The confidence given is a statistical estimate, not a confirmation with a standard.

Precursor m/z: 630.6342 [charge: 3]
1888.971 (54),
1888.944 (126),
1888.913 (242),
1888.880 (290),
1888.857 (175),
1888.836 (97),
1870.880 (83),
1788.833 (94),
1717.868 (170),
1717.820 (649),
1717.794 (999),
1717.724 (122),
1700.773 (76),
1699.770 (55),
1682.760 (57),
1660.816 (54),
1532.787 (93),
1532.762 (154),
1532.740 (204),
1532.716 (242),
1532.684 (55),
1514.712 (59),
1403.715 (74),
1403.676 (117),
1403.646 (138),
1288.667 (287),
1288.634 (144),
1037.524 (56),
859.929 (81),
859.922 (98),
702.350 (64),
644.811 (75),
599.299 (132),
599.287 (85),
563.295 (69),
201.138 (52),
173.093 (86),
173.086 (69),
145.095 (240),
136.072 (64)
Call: TAGQEDYAAIRDNYFR (0.99)
Molecular formula: C82H120N24O28
Calculated mass: 1888.8704 Da
Error: +5.5 ppm
Explained intensity: 40%
Measured neutral mass: 1888.881 Da
Order not fixed by the main ion series: G3-Q4, A8-D12, N13-R16
Assigned peaks:
1888.971 (54) [?],
1888.944 (126) [?],
1888.913 (242) [?],
1888.880 (290) [?],
1888.857 (175) [?],
1888.836 (97) [?],
1870.880 (83) [?],
1788.833 (94) [y15],
1717.868 (170) [?],
1717.820 (649) [?],
1717.794 (999) [y14],
1717.724 (122) [?],
1700.773 (76) [y14-NH3],
1699.770 (55) [y14-H2O],
1682.760 (57) [?],
1660.816 (54) [?],
1532.787 (93) [?],
1532.762 (154) [?],
1532.740 (204) [?],
1532.716 (242) [y12],
1532.684 (55) [?],
1514.712 (59) [y12-H2O],
1403.715 (74) [?],
1403.676 (117) [y11],
1403.646 (138) [?],
1288.667 (287) [?],
1288.634 (144) [y10],
1037.524 (56) [y8-NH3],
859.929 (81) [?],
859.922 (98) [?],
702.350 (64) [y11^2],
644.811 (75) [?],
599.299 (132) [y4],
599.287 (85) [?],
563.295 (69) [y9^2],
201.138 (52) [?],
173.093 (86) [b2],
173.086 (69) [?],
145.095 (240) [a2],
136.072 (64) [?]

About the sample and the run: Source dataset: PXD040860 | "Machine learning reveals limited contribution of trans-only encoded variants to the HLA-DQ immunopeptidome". The biological material was derived from Homo sapiens. Conditions of this sample: run type: fraction series; strain: IHW09063; material: HLA-homozygous B lymphoblastoid cells; medium: RPMI with 15% fetal bovine serum and sodium pyruvate; extract: HLA-DQ-bound peptides (SPVL3 antibody affinity eluate); fraction: RP-HPLC fraction 21. Which protease was used? None; the peptides were measured undigested. MS/MS acquired on TripleTOF 5600.